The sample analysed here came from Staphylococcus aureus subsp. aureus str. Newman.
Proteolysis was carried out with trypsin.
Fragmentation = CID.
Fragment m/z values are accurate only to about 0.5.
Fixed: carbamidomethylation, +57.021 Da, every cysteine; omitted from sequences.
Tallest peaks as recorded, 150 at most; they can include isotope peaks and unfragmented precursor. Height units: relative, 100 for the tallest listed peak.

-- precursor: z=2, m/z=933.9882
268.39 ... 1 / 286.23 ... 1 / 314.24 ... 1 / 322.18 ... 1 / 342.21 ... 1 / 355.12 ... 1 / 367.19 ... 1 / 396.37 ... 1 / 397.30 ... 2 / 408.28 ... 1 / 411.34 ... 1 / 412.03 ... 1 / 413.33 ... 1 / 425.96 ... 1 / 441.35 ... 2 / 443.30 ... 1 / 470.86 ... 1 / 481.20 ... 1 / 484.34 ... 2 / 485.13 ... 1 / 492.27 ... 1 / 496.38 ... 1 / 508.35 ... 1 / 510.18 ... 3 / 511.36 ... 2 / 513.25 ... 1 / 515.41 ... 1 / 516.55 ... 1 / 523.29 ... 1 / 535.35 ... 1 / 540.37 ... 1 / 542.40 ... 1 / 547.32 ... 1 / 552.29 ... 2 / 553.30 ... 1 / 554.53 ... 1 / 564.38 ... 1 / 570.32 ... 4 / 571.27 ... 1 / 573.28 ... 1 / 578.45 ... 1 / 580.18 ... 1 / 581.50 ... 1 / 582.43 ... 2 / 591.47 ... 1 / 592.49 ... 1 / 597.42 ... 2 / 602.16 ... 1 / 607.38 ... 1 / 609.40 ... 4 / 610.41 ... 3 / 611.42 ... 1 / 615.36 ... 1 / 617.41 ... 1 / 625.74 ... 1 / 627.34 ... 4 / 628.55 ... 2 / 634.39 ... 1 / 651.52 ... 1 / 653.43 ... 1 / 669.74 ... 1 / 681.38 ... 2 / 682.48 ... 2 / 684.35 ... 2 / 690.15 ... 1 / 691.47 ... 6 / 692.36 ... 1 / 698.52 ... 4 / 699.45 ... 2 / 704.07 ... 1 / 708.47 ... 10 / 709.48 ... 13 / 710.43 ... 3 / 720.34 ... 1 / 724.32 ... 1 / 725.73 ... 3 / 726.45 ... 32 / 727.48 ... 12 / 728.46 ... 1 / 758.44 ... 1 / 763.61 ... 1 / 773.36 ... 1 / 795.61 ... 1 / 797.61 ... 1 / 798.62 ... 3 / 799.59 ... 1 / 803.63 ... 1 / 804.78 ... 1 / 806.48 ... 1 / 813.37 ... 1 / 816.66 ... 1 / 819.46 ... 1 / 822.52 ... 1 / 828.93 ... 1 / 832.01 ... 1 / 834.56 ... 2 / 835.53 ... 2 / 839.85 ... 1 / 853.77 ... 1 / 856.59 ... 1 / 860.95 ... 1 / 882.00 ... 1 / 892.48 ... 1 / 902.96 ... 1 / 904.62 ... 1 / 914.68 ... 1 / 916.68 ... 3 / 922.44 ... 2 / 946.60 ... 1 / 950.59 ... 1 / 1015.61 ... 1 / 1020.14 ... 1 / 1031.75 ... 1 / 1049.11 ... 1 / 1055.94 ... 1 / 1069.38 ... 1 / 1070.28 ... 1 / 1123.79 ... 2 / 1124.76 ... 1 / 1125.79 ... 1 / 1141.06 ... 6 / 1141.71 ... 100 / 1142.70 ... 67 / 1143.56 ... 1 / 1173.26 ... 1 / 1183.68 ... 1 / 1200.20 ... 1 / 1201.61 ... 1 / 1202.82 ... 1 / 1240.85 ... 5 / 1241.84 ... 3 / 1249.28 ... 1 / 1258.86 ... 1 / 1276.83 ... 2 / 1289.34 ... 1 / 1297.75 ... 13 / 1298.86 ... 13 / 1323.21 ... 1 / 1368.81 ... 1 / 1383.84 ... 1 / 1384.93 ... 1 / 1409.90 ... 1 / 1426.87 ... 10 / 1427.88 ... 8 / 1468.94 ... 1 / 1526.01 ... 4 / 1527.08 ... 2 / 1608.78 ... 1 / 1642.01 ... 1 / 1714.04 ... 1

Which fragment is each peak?
552.29 [b6-18] | 553.30 [b6-18 iso1] | 570.32 [b6] | 571.27 [b6 iso1] | 609.40 [b7-18] | 627.34 [b7] | 684.35 [y6] | 698.52 [a8] | 708.47 [b8-18] | 709.48 [b8-17] | 710.43 [b8-17 iso1] | 726.45 [b8] | 727.48 [b8 iso1] | 798.62 [y7] | 799.59 [y7 iso1] | 1141.71 [y10] | 1142.70 [y10 iso1] | 1240.85 [y11] | 1241.84 [y11 iso1] | 1297.75 [y12] | 1298.86 [y12 iso1] | 1426.87 [y13] | 1427.88 [y13 iso1] | 1526.01 [y14] | 1527.08 [y14 iso1]

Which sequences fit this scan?
GGQVVEGVPVFNTVEEAK(+8)
Estimated confidence: 99%
Other contenders: n/a

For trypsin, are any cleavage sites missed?
There are none.

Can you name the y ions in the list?
y6, y7, y10, y11, y12, y13 and y14.